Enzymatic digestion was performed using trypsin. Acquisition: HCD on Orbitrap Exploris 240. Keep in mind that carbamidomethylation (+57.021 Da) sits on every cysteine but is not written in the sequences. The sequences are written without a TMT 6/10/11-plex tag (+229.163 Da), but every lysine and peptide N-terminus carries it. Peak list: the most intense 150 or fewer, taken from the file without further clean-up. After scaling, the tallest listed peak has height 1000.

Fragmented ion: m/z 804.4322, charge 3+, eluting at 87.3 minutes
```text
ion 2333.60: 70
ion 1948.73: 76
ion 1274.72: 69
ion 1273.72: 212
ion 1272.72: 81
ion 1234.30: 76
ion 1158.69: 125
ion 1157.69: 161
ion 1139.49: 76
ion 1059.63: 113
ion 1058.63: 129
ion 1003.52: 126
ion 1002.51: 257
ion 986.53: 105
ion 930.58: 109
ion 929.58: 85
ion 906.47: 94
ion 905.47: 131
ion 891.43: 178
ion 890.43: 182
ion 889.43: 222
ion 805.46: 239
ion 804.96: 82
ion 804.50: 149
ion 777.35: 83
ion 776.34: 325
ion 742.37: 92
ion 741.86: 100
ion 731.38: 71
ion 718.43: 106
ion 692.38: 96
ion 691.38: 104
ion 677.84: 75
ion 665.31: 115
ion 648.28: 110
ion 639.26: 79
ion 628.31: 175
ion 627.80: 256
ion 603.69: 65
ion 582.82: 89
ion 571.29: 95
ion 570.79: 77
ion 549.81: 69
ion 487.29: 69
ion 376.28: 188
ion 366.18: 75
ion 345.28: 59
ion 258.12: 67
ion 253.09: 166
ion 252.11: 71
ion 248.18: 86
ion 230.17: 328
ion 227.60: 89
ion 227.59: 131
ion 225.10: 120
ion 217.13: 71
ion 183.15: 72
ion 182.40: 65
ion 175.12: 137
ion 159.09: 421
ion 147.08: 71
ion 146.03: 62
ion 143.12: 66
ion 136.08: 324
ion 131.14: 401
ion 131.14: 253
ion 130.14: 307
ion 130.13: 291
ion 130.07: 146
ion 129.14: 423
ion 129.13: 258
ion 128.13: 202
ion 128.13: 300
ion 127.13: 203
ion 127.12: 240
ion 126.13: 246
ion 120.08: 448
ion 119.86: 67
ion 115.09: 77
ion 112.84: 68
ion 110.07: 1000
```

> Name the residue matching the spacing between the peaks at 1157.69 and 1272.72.
The observed gap, 115.03, agrees with the residue mass of aspartate (D), 115.03.

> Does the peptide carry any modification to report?
No, none to report.

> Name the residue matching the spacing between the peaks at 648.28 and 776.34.
Gap 128.06: glutamine (Q), residue mass 128.06.

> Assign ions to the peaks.
175.12 -> y1+; 929.58 -> y9+; 1058.63 -> y10+; 1157.69 -> y11+; 1272.72 -> y12+; 648.28 -> b3+; 776.34 -> b4+; 889.43 -> b5+; 1002.51 -> b6+; 627.80 -> b8++; 741.86 -> b10++; 366.18 -> int. LHD; 110.07 -> imm H; 230.17 -> whole tag; 126.13 -> reporter; 127.12 -> reporter; 127.13 -> reporter; 128.13 -> reporter; 128.13 -> reporter; 129.13 -> reporter; 129.14 -> reporter; 130.13 -> reporter; 130.14 -> reporter; 131.14 -> reporter; 131.14 -> reporter; 628.31 -> b8++ isotope; 777.35 -> b4+ isotope; 890.43 -> b5+ isotope; 891.43 -> b5+ 2nd isotope; 1003.52 -> b6+ isotope; 1059.63 -> y10+ isotope; 1158.69 -> y11+ isotope

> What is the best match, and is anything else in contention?
ECEQILHDVEVLSSLALAR
ID confidence: firm

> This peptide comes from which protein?
Alpha-mannosidase 2C1 (Man2c1, Q91W89), residues 534 to 552.